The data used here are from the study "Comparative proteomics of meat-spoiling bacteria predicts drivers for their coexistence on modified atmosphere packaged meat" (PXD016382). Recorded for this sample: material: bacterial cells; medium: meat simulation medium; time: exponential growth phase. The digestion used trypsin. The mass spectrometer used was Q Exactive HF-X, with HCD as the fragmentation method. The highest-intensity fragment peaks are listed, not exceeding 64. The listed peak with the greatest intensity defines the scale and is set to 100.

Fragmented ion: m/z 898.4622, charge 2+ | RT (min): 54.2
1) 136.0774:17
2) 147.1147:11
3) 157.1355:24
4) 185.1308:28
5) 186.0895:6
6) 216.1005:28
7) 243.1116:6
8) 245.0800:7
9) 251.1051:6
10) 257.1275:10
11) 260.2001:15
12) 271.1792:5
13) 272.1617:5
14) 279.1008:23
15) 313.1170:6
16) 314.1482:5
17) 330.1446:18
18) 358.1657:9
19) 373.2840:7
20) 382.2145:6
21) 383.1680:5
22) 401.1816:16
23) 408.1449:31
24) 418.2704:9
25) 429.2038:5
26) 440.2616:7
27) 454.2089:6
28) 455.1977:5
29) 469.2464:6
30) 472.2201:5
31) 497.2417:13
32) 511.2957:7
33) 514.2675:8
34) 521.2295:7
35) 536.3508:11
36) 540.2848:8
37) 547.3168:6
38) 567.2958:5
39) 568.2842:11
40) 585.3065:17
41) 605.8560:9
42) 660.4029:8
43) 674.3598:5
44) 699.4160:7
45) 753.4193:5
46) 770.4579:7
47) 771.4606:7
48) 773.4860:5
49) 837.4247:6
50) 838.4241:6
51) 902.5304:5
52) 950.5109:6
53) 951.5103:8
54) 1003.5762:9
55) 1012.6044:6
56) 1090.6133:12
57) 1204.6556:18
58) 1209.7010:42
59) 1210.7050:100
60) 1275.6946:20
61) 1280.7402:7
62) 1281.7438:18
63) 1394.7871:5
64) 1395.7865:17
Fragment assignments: 408.14 b3 | 279.10 b2 | 1275.69 y12 | 1204.66 y11 | 136.08 imm Y | 260.20 y2 | 1090.61 y10 | 147.11 y1 | 1003.58 y9 | 358.17 internal DEL | 418.27 y4 | 660.40 y6 | 521.23 b4 | 547.32 y5 | 251.11 a2 | 429.20 internal DELA | 902.53 y8 | 773.49 y7
Likeliest peptide: YDELANSTEILETGIK
Assignment confidence: firm, 99%
PTMs: none; Theoretical neutral mass: 1794.8887 Da; Error: +11.8 ppm; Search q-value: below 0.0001; Order not shown by the fragments: Y1-D2, T13-G14
Another precursor seems to contribute: ALSQNAPTIQAYYILK/2 at m/z 897.51, with 185.13 b2 | 272.16 b3 | 373.28 y3 | 514.27 b5 | 536.35 y4 | 585.31 b6 | 699.42 y5 | 770.46 y6 | 1209.70 y10 | 1280.74 y11 | 1394.79 y12